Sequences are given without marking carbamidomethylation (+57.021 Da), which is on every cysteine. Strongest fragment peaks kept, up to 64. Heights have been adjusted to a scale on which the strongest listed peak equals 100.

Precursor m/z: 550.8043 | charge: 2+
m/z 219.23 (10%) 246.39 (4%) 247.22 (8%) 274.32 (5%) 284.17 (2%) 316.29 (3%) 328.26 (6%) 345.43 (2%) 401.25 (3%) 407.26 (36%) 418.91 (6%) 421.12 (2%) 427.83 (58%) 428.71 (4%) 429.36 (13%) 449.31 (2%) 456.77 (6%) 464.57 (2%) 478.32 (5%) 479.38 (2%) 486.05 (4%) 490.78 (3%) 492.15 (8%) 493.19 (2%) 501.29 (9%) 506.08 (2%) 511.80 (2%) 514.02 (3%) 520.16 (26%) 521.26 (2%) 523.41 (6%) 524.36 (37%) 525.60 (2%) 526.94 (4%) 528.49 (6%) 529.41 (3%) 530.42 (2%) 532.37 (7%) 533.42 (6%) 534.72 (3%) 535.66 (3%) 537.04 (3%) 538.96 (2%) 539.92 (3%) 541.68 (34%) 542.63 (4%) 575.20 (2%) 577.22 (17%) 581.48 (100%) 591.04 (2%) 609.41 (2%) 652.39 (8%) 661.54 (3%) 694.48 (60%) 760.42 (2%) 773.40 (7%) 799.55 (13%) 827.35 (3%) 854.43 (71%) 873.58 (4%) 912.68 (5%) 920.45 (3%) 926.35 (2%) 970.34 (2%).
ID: VFCIGPVFR[Label:13C(6)], firm
Mods: a heavy SILAC label on R9
From protein: Aspartate--tRNA ligase, cytoplasmic (Dars1, Q922B2)
Residues: 265-273
Observed mass: 1099.594 Da
Stretches of unproven order: P6-V7
Peak assignments: {"328.26": "y2", "524.36": "y4", "581.48": "y5", "694.48": "y6", "854.43": "y7", "427.83": "y7(2+)", "501.29": "y8(2+)", "247.22": "b2", "407.26": "b3", "520.16": "b4", "577.22": "b5", "773.40": "b7", "920.45": "b8", "219.23": "a2", "541.68": "precursor-H2O(2+)", "521.26": "b4 M+1"}

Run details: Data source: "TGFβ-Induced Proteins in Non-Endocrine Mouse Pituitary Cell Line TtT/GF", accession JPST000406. Origin (species): Mus musculus. Sample conditions: strain: TtT/GF; material: cultured cells; silac mix: vehicle (light) and SB431542 TGFβ receptor I inhibitor (heavy); fraction: fraction 13. Protein digestion was performed with trypsin. Instrument = LTQ Orbitrap. Expect fragment mass errors of up to 0.5 m/z.